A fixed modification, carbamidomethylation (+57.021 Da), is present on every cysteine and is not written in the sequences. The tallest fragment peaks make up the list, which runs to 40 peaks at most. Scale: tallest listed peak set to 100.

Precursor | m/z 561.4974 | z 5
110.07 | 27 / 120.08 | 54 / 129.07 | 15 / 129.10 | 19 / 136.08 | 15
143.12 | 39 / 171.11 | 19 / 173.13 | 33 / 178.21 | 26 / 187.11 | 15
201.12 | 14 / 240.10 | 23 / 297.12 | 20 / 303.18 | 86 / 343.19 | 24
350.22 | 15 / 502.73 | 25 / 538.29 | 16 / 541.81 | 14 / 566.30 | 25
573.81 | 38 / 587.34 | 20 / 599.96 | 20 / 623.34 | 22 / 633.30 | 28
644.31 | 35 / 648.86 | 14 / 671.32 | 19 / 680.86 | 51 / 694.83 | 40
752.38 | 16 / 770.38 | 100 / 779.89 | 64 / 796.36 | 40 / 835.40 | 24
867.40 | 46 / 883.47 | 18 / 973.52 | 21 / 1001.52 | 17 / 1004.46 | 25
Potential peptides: unidentified

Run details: This one is from Borreliella burgdorferi. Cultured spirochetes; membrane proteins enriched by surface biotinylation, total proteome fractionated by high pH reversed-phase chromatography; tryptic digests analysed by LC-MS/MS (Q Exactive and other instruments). Conditions of this sample: run type: fraction series; strain: B31-5A4; extract: total proteome, high pH reversed-phase fractionation; fraction: fraction 7.